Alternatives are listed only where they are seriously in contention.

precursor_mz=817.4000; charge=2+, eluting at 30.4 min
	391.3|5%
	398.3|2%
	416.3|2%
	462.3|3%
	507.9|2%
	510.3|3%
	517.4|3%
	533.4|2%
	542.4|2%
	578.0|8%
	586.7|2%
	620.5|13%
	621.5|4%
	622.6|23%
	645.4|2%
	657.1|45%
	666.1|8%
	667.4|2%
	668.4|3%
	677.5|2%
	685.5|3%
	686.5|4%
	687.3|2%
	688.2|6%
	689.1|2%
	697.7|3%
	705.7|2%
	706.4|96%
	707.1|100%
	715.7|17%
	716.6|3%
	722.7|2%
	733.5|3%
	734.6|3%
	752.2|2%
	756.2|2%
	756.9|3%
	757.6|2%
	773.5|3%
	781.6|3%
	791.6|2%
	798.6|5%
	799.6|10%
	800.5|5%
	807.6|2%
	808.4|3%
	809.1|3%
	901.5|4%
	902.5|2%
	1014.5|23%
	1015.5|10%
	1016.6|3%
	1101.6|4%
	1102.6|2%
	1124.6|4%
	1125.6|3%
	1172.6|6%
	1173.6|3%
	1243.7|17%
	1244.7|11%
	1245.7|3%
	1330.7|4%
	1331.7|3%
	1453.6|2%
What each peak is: 391.3 is y3 +SVW | 462.3 is y4 +A | 533.4 is y5 +A | 620.5 is y6 +S | 733.5 is y7 +I | 645.4 is b5 | 773.5 is b6 +Q | 901.5 is b7 +Q | 1014.5 is b8 +I | 1101.6 is b9 +S | 1172.6 is b10 +A | 1243.7 is b11 +A | 1330.7 is b12 +S | 621.5 is y6 13C | 902.5 is b7 13C | 1015.5 is b8 13C | 1102.6 is b9 13C | 1173.6 is b10 13C | 1244.7 is b11 13C | 1331.7 is b12 13C
Top candidate: LQQQM[Oxidation]QQISAASVW
ID confidence: 0.99
Modified residues: oxidation on M5 | Monoisotopic mass: 1632.7930 Da | Error: -4.6 ppm | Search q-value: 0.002 | Taxon: Homo sapiens | Precursor neutral mass: 1632.785 Da | Stretches of unproven order: L1-M5, V13-W14

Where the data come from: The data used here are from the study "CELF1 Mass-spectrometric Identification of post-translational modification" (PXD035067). The sample was taken from Homo sapiens. Sample conditions: strain: MCF-10A; material: cells, GFP-CELF1 immunoprecipitate gel band; genotype: overexpression of GFP-tagged wild-type CELF1; extract: chymotrypsin digest. The proteins were cleaved with chymotrypsin. Instrument = Orbitrap Fusion Lumos; fragmentation = CID. Fragments were measured at unit resolution, so match them within 0.5 m/z.